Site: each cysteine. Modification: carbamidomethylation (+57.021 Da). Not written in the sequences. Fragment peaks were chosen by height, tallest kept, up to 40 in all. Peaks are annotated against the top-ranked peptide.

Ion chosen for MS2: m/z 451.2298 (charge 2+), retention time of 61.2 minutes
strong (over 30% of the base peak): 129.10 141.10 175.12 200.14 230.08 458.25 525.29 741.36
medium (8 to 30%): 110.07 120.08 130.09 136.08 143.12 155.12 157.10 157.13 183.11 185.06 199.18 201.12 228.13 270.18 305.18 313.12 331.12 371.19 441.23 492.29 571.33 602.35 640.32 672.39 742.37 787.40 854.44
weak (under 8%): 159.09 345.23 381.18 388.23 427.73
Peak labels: 159.09 -> immonium W; 175.12 -> y1; 230.08 -> b2; 313.12 -> b3-H2O; 331.12 -> b3; 441.23 -> y3-NH3; 458.25 -> y3; 571.33 -> y4; 672.39 -> y5; 787.40 -> y6
Proposed sequence: NN(deam)TLPWR
P(correct): 0.80
Also possible: N(deam)NTLPWR (0.15)
Protein's organism: Cupriavidus metallidurans

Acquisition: Biological source: Cupriavidus metallidurans CH34. Enzymatic digestion was performed using trypsin. Mass spectrometer Orbitrap Exploris 480, fragmentation HCD.